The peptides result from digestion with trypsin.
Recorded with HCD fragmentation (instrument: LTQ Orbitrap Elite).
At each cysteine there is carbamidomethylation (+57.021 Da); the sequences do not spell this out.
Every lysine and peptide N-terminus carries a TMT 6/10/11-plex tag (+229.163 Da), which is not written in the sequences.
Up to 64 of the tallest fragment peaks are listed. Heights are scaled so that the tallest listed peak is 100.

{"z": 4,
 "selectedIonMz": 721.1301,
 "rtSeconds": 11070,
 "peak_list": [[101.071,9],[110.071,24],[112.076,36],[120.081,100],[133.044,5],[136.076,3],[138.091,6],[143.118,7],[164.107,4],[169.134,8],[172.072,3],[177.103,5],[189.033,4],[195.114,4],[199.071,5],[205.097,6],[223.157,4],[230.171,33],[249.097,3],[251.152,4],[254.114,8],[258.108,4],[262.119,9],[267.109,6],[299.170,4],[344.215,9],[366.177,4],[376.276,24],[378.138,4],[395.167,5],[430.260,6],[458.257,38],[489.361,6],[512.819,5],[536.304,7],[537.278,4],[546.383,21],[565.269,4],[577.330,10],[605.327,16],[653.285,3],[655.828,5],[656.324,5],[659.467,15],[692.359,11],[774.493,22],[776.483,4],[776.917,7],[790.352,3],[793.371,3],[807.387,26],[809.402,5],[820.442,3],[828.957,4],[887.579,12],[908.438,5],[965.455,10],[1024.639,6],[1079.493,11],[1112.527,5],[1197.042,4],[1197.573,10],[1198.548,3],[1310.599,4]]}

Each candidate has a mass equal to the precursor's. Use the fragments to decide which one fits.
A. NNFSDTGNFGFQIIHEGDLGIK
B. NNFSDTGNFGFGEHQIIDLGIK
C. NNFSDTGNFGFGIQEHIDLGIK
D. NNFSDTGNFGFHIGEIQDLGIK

C fits best.

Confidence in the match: very high, 99%
Peak assignments: 376.276 = y1, 489.361 = y2, 546.383 = y3, 659.467 = y4, 774.493 = y5, 887.579 = y6, 1024.639 = y7, 512.819 = y7++, 344.215 = b1, 458.257 = b2, 605.327 = b3, 692.359 = b4, 807.387 = b5, 908.438 = b6, 965.455 = b7, 1079.493 = b8, 790.352 = b5-NH3, 430.260 = a2, 577.330 = a3, 172.072 = int. GN, 177.103 = int. FG-CO, 205.097 = int. FG, 223.157 = int. HI-CO, 249.097 = int. EH-H2O, 251.152 = int. HI, 258.108 = int. QE, 262.119 = int. NF, 267.109 = int. EH, 299.170 = int. GIQ, 366.177 = int. HID, 395.167 = int. QEH, 101.071 = immonium Q, 110.071 = immonium H, 120.081 = immonium F, 230.171 = whole tag